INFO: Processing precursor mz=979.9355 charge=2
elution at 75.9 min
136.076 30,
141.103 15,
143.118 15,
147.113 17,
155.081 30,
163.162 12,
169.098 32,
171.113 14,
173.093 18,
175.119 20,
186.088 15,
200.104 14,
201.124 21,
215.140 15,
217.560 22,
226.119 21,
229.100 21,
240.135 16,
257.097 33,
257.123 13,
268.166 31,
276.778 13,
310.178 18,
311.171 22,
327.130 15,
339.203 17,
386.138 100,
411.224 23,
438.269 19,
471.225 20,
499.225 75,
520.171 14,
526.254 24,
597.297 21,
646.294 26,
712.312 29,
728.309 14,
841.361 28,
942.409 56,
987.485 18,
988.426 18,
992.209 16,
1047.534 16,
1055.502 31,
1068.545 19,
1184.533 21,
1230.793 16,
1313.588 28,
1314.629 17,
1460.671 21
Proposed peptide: C(+39.99)LELFEELTEDADTYK
Match confidence: moderate, 75%
Other contenders: something unlisted [very weak, 25%]
Peak identities: 386.138 = b3; 499.225 = b4; 942.409 = y8; 257.097 = b2; 1055.502 = y9; 136.076 = Imm-Y; 712.312 = y6; 841.361 = y7; 1313.588 = y11; 646.294 = b5; 526.254 = y4; 411.224 = y3; 597.297 = y5; 1184.533 = y10; 229.100 = a2; 1460.671 = y12; 310.178 = y2; 147.113 = y1; 215.140 = internal LT

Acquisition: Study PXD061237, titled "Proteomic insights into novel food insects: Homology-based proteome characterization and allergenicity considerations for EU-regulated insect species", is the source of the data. The sample: material: dried whole insect powder. The protease used was trypsin. MS/MS acquired on Q Exactive HF.